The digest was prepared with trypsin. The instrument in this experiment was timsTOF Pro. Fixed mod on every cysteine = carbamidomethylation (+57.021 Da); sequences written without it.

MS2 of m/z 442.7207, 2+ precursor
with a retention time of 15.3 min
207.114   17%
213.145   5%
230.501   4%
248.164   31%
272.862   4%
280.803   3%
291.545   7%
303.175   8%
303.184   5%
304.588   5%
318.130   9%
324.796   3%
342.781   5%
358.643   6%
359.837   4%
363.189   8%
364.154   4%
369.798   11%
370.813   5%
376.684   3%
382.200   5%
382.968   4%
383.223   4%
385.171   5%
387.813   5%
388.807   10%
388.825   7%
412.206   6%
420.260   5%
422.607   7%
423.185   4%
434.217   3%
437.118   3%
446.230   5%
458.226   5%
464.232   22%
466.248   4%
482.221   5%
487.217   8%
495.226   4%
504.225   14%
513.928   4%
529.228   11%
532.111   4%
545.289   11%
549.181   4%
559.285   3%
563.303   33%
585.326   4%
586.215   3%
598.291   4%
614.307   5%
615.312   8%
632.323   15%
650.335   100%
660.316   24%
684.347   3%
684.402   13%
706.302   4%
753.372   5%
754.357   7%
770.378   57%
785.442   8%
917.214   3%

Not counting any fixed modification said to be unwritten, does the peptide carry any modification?
None.

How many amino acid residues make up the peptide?
It contains 8 residues.

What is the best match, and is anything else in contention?
1. SFSVTDTK: firm

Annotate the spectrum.
y2 248.164
y3 363.189
y4 464.232
y5 563.303
y6 650.335
y4-H2O 446.230
y5-H2O 545.289
y6-H2O 632.323
a2 207.114
internal TDT 318.130

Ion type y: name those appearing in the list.
y2, y3, y4, y5 and y6.

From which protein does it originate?
NACHT domain-containing protein (LOC100301263, G3N2C1), residues 471 to 478.

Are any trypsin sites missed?
Missed sites: 0.

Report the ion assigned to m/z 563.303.
mz=563.303; ion=y5; description=the last 5 residues (VTDTK), charge 1+